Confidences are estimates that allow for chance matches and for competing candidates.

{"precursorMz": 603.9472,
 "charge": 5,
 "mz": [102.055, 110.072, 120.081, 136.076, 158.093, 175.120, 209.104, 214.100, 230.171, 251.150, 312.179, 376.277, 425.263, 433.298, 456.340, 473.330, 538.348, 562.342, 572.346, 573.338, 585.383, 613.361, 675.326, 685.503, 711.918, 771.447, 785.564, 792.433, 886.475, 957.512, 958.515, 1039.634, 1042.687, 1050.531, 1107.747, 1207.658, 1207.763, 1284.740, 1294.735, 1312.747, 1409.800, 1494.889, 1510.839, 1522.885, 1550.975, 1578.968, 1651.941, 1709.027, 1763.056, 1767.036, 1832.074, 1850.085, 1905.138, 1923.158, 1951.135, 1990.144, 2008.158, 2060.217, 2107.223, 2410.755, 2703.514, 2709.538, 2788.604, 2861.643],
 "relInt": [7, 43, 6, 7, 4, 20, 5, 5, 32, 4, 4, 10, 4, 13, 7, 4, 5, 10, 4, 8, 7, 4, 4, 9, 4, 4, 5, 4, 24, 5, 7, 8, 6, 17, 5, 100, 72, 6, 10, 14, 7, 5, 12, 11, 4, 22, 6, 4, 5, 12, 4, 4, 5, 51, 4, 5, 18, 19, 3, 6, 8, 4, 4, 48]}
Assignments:
102.06 → immonium E
110.07 → immonium H
136.08 → immonium Y
158.09 → y1-17
175.12 → y1
230.17 → tag ion
456.34 → b2
573.34 → y5
585.38 → b3
771.45 → b5
886.48 → b6
957.51 → b7
1207.66 → b9
1905.14 → y12-17
Leading candidate: (tmt)-LLEGEDAHLTQYK(tmt)K(tmt)EPVTTR - 90%
Modified residues: a TMT 6/10/11-plex tag on the N-terminus, a TMT 6/10/11-plex tag on K13 and a TMT 6/10/11-plex tag on K14
Explained intensity: 35%
Bond coverage: 8 of 19
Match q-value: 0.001
From protein: Keratin, type I cytoskeletal 17 (KRT17, Q04695)
Position in protein: 387-406
Species: Homo sapiens
Neutral mass: 3014.700 Da
Residues whose order the peaks leave open: L1-L2, G4-E5, H8-L9, T10-E15, P16-T19

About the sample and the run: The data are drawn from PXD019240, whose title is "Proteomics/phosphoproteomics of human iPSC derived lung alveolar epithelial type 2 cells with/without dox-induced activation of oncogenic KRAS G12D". The sample derives from Homo sapiens. Recorded for this sample: strain: iPSC line with NKX2-1 GFP and SFTPC tdTomato reporters; material: iPSC-derived alveolar epithelial type 2 cells; genotype: doxycycline-inducible KRAS G12D in AAVS1; extract: whole proteome; tmt mix: doxycycline vs vehicle. Enzymatic digestion was performed using trypsin. The experiment used Q Exactive HF-X as its mass spectrometer. Multiply charged fragments may be listed at their singly charged m/z, since the data were charge-deconvoluted.